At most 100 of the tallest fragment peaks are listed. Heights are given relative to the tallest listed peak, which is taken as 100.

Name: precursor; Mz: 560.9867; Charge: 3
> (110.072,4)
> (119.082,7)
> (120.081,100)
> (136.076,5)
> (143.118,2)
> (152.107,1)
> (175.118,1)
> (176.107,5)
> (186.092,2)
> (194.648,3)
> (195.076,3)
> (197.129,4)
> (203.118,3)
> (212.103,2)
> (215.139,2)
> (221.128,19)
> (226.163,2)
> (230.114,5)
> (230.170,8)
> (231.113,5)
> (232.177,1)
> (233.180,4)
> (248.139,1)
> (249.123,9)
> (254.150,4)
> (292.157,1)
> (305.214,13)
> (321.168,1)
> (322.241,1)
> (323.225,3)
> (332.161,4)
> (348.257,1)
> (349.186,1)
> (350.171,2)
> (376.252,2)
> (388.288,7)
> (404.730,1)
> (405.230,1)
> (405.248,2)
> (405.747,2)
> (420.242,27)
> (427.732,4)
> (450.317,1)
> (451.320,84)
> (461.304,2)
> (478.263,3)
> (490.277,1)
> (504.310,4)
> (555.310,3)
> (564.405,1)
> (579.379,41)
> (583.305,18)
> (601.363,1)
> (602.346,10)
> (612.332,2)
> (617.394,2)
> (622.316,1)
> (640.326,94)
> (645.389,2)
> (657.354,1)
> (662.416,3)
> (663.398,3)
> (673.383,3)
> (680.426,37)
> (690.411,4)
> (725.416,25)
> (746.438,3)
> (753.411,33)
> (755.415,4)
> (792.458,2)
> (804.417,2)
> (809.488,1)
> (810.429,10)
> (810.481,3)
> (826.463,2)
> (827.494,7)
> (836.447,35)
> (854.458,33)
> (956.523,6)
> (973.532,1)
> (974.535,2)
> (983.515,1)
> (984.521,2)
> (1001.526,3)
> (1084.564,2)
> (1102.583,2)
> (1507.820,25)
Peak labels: y1 +K(+304.21) at 451.32; y1(2+) at 226.16; y2 +Q at 579.38; y3 +T at 680.43; y4 +F at 827.49; b1 +(+304.21)-D at 420.24; b2 +Y at 583.31; b3 +G at 640.33; b4 +L at 753.41; b5 +T at 854.46; b6 +F at 1001.53; b7 +T at 1102.58; y3-18 at 662.42; y3-17 at 663.40; y4-18 at 809.49; y4-18(2+) at 405.25; b3-18 at 622.32; b5-18 at 836.45; b6-18 at 983.52; b7-18 at 1084.56; a3 at 612.33; a4 at 725.42; a5 at 826.46; a6 at 973.53; parent-17(3+) at 555.31; int LT-18 at 197.13; int TQ-18 at 212.10; int LT at 215.14; int TF-28 at 221.13; int TQ at 230.11; int TF-18 at 231.11; int TF at 249.12; int TFT-18 at 332.16; int TFT at 350.17; imm F at 120.08; imm Y at 136.08; tag ion at 305.21
Candidate sequences:
1) (+304.21)-DYGLTFTQK(+304.21) (secure)
Modified residues: a TMTpro tag on the N-terminus and a TMTpro tag on K9
Calculated monoisotopic mass: 1679.9380 Da
Bonds covered: 8 of 8
Species: Python bivittatus
Precursor neutral mass: 1679.938 Da
Order taken from the database: none

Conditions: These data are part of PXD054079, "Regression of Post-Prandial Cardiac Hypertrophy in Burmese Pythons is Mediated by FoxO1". The analysed material came from Python bivittatus. Sample conditions: material: heart ventricle tissue; mixed: pooled feeding timepoints (TMT multiplex). Protease: trypsin. The mass spectrometer was Q Exactive HF-X. Multiply charged fragments may be listed at their singly charged m/z, since the data were charge-deconvoluted.